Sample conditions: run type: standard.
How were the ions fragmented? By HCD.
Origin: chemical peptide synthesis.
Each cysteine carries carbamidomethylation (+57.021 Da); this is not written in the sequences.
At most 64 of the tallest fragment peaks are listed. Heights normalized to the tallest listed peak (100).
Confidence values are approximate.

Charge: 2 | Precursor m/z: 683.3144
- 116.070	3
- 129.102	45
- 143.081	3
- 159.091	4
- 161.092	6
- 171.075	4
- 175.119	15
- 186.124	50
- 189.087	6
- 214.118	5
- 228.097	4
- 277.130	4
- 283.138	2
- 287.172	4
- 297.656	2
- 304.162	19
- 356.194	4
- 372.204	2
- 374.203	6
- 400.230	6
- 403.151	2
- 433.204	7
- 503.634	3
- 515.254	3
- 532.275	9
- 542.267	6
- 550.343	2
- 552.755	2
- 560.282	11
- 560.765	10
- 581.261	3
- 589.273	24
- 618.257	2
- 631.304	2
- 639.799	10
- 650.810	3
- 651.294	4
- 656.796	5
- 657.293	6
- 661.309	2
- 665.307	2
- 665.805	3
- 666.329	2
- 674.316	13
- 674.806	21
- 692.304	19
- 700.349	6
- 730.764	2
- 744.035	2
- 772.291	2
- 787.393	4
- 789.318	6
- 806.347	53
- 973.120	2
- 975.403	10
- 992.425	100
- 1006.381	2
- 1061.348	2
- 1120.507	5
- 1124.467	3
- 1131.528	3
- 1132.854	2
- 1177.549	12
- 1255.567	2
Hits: {"STGKWNCVEER": "99%"}
Calculated monoisotopic mass: 1364.6143 Da
Precursor mass error: -0.0 ppm
Bonds covered: 10 of 10
Neutral mass: 1364.614 Da
Order taken from the database: none
Explained peaks:
175.119 y_1
304.162 y_2
433.204 y_3
532.275 y_4
692.304 y_5
806.347 y_6
992.425 y_7
560.765 y_8^2
1177.549 y_9
589.273 y_9^2
639.799 y_10^2
189.087 b_2
374.203 b_4
560.282 b_5
789.318 y_6-NH3
975.403 y_7-NH3
171.075 b_2-H2O
228.097 b_3-H2O
356.194 b_4-H2O
542.267 b_5-H2O
657.293 b_6-NH3
161.092 a_2
674.806 prec-NH3^2
186.124 int(GK)
287.172 int(TGK)
372.204 int(GKW)
159.091 imm(W)